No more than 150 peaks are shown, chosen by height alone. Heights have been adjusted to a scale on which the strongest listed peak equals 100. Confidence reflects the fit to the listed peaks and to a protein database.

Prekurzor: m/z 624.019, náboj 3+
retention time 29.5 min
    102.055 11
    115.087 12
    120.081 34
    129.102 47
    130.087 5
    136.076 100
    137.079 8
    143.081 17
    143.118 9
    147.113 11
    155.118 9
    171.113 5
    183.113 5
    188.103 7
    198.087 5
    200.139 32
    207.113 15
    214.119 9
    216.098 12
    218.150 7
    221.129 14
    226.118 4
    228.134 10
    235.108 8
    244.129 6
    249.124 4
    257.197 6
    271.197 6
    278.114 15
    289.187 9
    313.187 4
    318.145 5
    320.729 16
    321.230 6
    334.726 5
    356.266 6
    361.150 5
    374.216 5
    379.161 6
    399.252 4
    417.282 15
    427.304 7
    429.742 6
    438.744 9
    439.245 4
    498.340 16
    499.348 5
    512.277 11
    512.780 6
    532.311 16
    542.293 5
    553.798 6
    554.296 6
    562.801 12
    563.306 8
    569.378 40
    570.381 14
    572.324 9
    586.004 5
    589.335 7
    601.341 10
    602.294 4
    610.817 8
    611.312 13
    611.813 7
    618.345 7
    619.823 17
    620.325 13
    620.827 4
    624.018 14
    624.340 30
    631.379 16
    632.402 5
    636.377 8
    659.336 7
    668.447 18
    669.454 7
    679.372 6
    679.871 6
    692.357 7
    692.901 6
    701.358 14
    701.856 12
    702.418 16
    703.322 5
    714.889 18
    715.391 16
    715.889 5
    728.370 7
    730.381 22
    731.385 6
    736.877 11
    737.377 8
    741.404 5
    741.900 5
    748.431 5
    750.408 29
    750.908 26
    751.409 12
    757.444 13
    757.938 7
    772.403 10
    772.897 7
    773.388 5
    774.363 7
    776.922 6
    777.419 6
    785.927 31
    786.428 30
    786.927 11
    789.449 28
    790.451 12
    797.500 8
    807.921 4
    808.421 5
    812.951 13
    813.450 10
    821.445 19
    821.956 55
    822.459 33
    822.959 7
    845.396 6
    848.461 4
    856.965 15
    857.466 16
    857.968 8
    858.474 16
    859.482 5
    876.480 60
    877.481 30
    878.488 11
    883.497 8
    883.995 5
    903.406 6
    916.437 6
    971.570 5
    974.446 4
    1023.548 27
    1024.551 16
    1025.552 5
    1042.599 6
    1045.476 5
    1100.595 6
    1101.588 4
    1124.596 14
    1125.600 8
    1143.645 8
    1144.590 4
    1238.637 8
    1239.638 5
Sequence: NLEELKTALKENLAQR (prob. 99%)
Mods: none
Formula: C80H140N24O27
Theoretical neutral mass: 1869.0320 Da
Explained intensity: 17%
Bond coverage: 12 of 15
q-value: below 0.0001
Organism: Akkermansia muciniphila
Residues whose order the peaks leave open: E4-L5, N12-L13, A14-Q15
Ion assignments:
  102.06 immonium E
  200.14 a(2)
  228.13 b(2)
  374.22 y(3)
  429.74 y(7)²⁺
  572.32 y(10)²⁺
  586.00 y(15)³⁺
  601.34 y(5)
  618.35 prec-NH3³⁺
  624.02 prec³⁺
  636.38 y(11)²⁺
  730.38 y(6)
  731.39 y(6) isotope
  748.43 y(13)-H2O²⁺
  757.44 y(13)²⁺
  812.95 y(14)-H2O²⁺
  813.45 y(14)-H2O²⁺ isotope
  821.96 y(14)²⁺
  822.46 y(14)²⁺ isotope
  822.96 y(14)²⁺ 2nd isotope
  848.46 b(15)²⁺
  971.57 y(8)
  1042.60 y(9)
  1143.65 y(10)

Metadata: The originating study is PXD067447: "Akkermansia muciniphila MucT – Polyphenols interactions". organism=Akkermansia muciniphila ATCC BAA-835. Experimental condition: strain: MucT (ATCC BAA-835); material: cells; medium: basal medium; treatment: vehicle control; time: 12 h. Cleaved with trypsin. Run on Orbitrap Exploris 480, fragmented with HCD.